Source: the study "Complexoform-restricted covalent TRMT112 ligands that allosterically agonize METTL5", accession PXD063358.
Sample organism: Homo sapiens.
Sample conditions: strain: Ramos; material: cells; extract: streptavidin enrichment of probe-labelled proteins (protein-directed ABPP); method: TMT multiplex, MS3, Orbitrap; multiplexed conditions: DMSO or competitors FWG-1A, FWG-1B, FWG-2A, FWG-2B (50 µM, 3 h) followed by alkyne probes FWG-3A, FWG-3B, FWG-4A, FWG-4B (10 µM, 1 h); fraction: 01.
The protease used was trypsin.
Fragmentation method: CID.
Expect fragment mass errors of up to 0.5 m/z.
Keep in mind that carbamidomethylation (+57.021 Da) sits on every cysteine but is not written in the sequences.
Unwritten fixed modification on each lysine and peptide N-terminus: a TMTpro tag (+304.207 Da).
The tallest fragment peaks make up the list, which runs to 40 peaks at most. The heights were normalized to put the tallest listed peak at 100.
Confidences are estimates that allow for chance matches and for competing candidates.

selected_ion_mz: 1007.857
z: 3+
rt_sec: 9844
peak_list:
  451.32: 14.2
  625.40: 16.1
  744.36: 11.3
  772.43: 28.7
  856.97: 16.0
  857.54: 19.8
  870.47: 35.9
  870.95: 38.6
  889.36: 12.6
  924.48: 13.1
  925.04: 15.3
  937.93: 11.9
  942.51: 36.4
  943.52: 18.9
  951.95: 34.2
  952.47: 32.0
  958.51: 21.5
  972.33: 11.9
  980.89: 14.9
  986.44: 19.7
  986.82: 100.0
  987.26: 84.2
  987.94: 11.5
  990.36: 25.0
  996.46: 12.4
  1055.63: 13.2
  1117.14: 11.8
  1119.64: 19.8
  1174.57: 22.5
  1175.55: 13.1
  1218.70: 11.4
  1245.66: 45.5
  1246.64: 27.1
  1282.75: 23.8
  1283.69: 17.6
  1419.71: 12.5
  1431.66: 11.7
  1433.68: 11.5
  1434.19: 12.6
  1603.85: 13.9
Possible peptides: {"YFEITSEAPFLHYLSM(ox)FSSK": 0.99}
Share of listed intensity explained: 42% | Backbone bonds with an ion: 11 of 19 | Taxon: Homo sapiens | Neutral mass: 3020.549 Da | Stretches of unproven order: Y1-E3, S6-E7, P9-L11, L14-M16
Ion assignments: b(8) = 1245.66, b(12)++ = 870.95, b(13)++ = 951.95, y(4) = 772.43, b(8) iso1 = 1246.64, y(8) = 1282.75, b(7) = 1174.57, b(5) = 958.51, b(4) = 857.54, y(7) = 1119.64, y(8) iso1 = 1283.69, y(3) = 625.40, y(1) = 451.32, y(13)++ = 924.48, b(7) iso1 = 1175.55, y(12)++ = 889.36, y(9) = 1419.71, b(3) = 744.36